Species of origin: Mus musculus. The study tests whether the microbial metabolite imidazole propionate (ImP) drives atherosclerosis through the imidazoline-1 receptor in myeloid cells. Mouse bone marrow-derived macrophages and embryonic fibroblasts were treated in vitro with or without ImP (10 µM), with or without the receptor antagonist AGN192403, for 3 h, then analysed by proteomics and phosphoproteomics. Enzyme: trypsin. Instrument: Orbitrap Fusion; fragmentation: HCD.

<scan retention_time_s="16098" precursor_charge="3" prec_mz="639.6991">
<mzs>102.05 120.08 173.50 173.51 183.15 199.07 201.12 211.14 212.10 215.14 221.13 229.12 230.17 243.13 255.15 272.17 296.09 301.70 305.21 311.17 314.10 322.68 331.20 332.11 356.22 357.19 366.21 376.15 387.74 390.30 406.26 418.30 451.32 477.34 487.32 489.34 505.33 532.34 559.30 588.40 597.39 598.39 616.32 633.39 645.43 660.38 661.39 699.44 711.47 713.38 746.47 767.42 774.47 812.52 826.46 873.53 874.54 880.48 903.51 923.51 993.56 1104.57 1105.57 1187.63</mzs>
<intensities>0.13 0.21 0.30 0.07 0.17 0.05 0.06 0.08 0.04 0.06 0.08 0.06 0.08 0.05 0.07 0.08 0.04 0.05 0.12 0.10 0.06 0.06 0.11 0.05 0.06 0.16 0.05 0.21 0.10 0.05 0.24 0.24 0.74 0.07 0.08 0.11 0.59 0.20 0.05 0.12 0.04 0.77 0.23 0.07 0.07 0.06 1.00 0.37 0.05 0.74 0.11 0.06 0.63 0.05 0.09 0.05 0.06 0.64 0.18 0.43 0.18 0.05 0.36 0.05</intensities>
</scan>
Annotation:
immonium E	102.05
immonium F	120.08
int(DL-CO)	201.12
int(LT)	215.14
int(DL)	229.12
int(EL)	243.13
intact tag	305.21
int(ESD-H2O)	314.10
int(ESD)	332.11
a1	390.30
b1	418.30
y1	451.32
b2	532.34
y2	598.39
a3	633.39
b3	661.39
y3	699.44
a4	746.47
b4	774.47
y4	812.52
b5	903.51
b7	1105.57
ID: (tmtpro)-LNELESDLTFK(tmtpro) (99%)
Modified residues: a TMTpro tag on the N-terminus and a TMTpro tag on K11 | Formula: C74[13C]14H143N15[15N]4O27 | Matched intensity: 48% | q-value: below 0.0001 | Source protein: Pyridoxal-dependent decarboxylase domain-containing protein 1 (Pdxdc1, Q99K01) | Species: Mus musculus | Residues the ladder does not order: S6-D7